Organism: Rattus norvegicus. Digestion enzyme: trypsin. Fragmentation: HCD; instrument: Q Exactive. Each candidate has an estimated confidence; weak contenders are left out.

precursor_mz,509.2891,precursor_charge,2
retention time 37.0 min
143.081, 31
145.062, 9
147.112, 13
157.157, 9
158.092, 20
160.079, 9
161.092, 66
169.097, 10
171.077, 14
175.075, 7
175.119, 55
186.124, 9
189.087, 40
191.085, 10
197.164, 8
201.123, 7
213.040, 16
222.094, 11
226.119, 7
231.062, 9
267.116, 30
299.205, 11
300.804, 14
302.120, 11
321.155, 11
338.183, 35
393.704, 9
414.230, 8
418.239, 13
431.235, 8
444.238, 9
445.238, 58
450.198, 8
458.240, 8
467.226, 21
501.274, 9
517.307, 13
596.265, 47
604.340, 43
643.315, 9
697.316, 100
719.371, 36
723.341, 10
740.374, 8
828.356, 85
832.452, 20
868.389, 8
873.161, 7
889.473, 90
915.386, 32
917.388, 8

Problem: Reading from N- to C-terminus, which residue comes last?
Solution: Arginine (R).

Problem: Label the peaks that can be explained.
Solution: y(1) +R at 175.119; y(4) +ATA at 418.239; y(5) +V at 517.307; y(6) +S at 604.340; y(7) +N[+0.9840] at 719.371; y(8) +L at 832.452; y(9) +G at 889.473; y(9)^2+ at 445.238; b(2) +KG at 186.124; b(3) +L at 299.205; b(4) +N[+0.9840] at 414.230; b(5) +S at 501.274; y(1)-NH3 at 158.092; b(2)-NH3 at 169.097

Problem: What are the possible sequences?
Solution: KGLN[+0.9840]SVATAR - near certain

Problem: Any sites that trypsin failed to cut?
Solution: No cut occurred after K1, so the count is 1.

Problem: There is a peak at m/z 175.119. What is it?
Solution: The signal at m/z 175.119 is annotated y(1): the last residue (R), charge 1+.

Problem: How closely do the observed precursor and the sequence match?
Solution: The error is +2.1 ppm, given a calculated m/z of 509.2880.

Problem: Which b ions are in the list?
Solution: b2, b3, b4 and b5.